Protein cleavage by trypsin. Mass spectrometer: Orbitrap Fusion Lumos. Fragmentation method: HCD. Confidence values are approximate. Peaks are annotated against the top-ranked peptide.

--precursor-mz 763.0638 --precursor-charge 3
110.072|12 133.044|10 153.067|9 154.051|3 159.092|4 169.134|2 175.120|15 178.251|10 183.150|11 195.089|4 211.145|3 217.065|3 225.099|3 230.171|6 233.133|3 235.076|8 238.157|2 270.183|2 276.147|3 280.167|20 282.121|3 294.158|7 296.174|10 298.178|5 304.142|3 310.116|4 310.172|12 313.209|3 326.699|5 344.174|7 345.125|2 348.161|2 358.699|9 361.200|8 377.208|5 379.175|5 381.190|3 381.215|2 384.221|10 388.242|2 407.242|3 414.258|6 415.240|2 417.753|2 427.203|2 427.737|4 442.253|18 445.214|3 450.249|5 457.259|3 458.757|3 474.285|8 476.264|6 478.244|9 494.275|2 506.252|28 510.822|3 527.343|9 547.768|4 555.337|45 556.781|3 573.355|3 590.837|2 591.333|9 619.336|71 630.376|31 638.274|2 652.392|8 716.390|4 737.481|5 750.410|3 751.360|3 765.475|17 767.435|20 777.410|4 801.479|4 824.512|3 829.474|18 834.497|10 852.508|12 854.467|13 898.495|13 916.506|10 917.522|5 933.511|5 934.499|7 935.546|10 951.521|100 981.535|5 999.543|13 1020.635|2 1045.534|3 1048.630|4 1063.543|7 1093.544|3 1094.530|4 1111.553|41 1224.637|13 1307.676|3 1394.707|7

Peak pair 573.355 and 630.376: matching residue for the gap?
Observed 57.021, residue mass 57.021, matched to glycine (G).

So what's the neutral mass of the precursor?
2286.170 Da, calculated as (m/z − 1.00728) × 3.

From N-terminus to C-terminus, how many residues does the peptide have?
A total of 17 residues.

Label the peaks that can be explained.
175.120 y1
361.200 y2
474.285 y3
573.355 y4
630.376 y5
767.435 y6
384.221 y6^2
854.467 y7
427.737 y7^2
951.521 y8
476.264 y8^2
1111.553 y9
1224.637 y10
377.208 b1
506.252 b2
619.336 b3
716.390 b4
829.474 b5
916.506 b6
1063.543 b7
344.174 y2-NH3
457.259 y3-NH3
750.410 y6-NH3
933.511 y8-H2O
934.499 y8-NH3
1093.544 y9-H2O
1094.530 y9-NH3
547.768 y9-NH3^2
1307.676 y11-CH4SO
1394.707 y12-CH4SO
442.253 b2-CH4SO
555.337 b3-CH4SO
652.392 b4-CH4SO
765.475 b5-CH4SO
852.508 b6-CH4SO
898.495 b6-H2O
999.543 b7-CH4SO
1045.534 b7-H2O
801.479 a5
183.150 LP-CO internal
195.089 HG internal
211.145 LP internal
217.065 SM(ox)-H2O internal
225.099 SH internal
235.076 SM(ox) internal
270.183 GVI internal
280.167 PIS-H2O internal
282.121 SHG internal
294.158 HGV internal
298.178 PIS internal
345.125 C(cam)PS internal
348.161 ISM(ox) internal
379.175 PSHG internal
381.190 SHGV internal
407.242 HGVI internal
445.214 PISM(ox) internal
478.244 PSHGV internal
591.333 PSHGVI internal
110.072 Imm-H
133.044 Imm-C(cam)
159.092 Imm-W
230.171 cleaved tag

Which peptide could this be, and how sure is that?
(tmt)-M(ox)ELPISM(ox)IC(cam)PSHGVIWR (99%)

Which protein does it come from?
Beta-lactamase domain protein (Dhaf_1187, B8G130), residues 214 to 230.